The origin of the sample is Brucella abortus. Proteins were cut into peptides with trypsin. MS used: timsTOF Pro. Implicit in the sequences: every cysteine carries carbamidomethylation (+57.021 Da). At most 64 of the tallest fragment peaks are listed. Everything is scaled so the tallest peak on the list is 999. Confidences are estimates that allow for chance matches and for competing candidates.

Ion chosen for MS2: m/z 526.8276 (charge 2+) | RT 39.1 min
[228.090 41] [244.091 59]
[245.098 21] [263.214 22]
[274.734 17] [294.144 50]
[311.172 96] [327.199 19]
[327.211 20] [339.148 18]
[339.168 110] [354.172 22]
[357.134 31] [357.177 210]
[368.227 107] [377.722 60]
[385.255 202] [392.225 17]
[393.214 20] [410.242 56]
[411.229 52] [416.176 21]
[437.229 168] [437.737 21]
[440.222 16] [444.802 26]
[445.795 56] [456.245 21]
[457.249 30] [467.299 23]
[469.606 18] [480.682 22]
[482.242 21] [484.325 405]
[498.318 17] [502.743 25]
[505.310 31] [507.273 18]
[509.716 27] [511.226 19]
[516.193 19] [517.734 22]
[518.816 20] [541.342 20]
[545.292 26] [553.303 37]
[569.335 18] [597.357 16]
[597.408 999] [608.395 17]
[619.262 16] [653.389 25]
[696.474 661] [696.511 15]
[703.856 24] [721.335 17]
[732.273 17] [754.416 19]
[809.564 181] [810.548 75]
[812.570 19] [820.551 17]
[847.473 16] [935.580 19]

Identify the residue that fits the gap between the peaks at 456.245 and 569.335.
The gap comes to 113.090. The residue that fits is leucine or isoleucine (L/I), residue mass 113.084.

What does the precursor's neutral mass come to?
1051.641 Da, calculated as (m/z − 1.00728) × 2.

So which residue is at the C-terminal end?
R, arginine.

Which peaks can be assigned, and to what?
y3: 385.255
y4: 484.325
y5: 597.408
y6: 696.474
y7: 809.564
b2: 244.091
b3: 357.177
b4: 456.245
b5: 569.335
y3-NH3: 368.227
y4-NH3: 467.299
b3-H2O: 339.168

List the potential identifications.
ENIVLVPIR 99%

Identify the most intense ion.
m/z 597.408 is labelled y5, which refers to the last 5 residues (LVPIR), charge 1+.

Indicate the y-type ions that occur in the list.
y3, y4, y5, y6 and y7.